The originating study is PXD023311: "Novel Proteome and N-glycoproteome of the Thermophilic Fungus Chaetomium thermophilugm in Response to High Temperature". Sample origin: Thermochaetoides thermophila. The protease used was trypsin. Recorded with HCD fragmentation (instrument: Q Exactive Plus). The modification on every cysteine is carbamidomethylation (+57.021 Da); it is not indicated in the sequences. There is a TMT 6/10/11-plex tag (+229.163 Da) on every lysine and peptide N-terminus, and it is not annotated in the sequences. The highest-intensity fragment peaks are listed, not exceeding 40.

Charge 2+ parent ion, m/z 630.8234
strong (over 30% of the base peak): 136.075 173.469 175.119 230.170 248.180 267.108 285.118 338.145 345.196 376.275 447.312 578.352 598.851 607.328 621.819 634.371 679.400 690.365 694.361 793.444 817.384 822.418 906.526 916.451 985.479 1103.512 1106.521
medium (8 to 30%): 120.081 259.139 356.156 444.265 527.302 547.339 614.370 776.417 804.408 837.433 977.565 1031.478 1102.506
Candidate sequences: {"DVYSQYTR": "confident"}
Modifications: only the fixed ones; Elemental formula: C53[13C]4H86N13[15N]O18; Error: -2.1 ppm; Explained intensity: 37%; Cleavages seen: 7 of 7; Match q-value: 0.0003; Protein match: DUF155 domain-containing protein (CTHT_0026180, G0S6B7); Protein positions: 180-187; Protein's organism: Chaetomium thermophilum; Observed mass: 1259.632 Da; Residues the ladder does not order: none
Peak annotations: y(1) 175.119 | y(6) 817.384 | y(7) 916.451 | b(1) 345.196 | b(2) 444.265 | b(3) 607.328 | b(4) 694.361 | b(5) 822.418 | b(6) 985.479 | y(2)-NH3 259.139 | b(5)-H2O 804.408 | precursor-H2O++ 621.819 | immonium Y 136.075 | tag ion 230.170